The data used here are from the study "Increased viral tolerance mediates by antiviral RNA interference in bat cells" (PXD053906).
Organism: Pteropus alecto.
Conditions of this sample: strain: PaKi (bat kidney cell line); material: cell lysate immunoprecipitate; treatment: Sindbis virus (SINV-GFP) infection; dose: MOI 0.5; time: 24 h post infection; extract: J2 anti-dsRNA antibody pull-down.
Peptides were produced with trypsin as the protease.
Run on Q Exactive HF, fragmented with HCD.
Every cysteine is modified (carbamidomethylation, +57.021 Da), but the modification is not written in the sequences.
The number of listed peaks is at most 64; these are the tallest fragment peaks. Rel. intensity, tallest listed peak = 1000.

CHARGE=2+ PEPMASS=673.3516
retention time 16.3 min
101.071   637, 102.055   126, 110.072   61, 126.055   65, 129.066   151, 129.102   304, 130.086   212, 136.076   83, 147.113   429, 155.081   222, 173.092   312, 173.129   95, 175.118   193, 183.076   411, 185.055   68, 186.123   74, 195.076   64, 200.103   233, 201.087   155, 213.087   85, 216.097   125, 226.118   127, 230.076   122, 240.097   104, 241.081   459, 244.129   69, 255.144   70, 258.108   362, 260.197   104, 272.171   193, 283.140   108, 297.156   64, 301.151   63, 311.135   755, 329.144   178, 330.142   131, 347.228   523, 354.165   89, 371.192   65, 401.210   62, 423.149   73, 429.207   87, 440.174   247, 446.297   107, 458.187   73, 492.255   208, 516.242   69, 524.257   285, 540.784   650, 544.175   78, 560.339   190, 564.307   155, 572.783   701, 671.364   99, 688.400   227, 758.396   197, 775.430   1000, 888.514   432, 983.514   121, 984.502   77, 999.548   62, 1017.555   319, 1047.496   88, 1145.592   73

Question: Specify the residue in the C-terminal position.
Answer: K, that is, lysine.

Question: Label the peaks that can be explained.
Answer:
147.113	y1 +K
260.197	y2 +I
347.228	y3 +S
446.297	y4 +V
560.339	y5 +N
688.400	y6 +Q
775.430	y7 +S
888.514	y8 +L
1017.555	y9 +E
201.087	b2 +EA
329.144	b3 +Q
458.187	b4 +E
129.102	y1-H2O
130.086	y1-NH3
758.396	y7-NH3
999.548	y9-H2O
564.307	y10-H2O²⁺
183.076	b2-H2O
311.135	b3-H2O
440.174	b4-H2O
102.055	a1
173.092	a2
301.151	a3
200.103	internal-AQ
216.097	internal-SQ
240.097	internal-QE-H2O
258.108	internal-QE
330.142	internal-SQN
371.192	internal-QEL
429.207	internal-SQNV
101.071	Imm-Q

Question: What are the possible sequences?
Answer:
* EAQELSQNVSIK 99%

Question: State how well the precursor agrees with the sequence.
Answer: theoretical_mz=673.3515; error=+0.1 ppm.

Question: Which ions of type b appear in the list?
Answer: b2, b3 and b4.

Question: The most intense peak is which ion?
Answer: Assignment for m/z 775.430: y7, i.e. the last 7 residues (SQNVSIK), charge 1+.